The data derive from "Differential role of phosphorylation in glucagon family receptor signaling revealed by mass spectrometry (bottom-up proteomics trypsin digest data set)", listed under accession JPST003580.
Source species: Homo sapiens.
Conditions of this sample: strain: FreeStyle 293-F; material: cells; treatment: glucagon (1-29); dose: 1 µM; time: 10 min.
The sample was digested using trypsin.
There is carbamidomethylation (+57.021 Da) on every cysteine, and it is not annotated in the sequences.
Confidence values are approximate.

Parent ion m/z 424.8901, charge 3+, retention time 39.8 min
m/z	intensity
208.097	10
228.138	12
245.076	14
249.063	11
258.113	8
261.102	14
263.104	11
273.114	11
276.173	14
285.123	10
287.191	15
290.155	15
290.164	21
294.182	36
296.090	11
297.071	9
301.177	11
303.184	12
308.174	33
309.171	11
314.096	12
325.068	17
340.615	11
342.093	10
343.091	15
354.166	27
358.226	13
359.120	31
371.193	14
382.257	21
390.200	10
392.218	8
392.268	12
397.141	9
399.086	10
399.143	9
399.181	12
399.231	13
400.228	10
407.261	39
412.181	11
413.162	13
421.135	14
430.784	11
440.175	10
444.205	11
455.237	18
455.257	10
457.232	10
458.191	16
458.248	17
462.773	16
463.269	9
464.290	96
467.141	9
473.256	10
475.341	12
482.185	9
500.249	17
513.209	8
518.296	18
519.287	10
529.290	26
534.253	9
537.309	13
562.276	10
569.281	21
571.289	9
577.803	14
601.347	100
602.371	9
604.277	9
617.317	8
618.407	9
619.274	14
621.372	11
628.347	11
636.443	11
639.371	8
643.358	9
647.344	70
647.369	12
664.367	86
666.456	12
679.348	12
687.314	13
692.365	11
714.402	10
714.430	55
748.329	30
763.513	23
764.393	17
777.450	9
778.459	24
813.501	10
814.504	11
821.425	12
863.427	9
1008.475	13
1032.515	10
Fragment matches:
- y(2), 294.18
- y(4), 464.29
- y(5), 601.35
- y(5)²⁺, 301.18
- y(6), 714.43
- y(7), 813.50
- y(9)²⁺, 529.29
- y(2)-H2O, 276.17
- y(8)-H2O²⁺, 462.77
- y(10)-NH3²⁺, 577.80
- b(3)-NH3, 314.10
- internal IHG, 308.17
- internal NDE, 359.12
- internal DEVI, 457.23
- internal NDEV, 458.19
Likeliest peptide: TNDEVIHGIFK [99%]
Mods: none
Calculated mass: 1271.6510 Da
Precursor error: -2.0 ppm
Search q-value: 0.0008
From protein: Transportin-3 (TNPO3, Q9Y5L0)
Organism: Homo sapiens
Neutral mass: 1271.648 Da
Order not fixed by the main ion series: T1-N2, D3-E4, G8-I9, F10-K11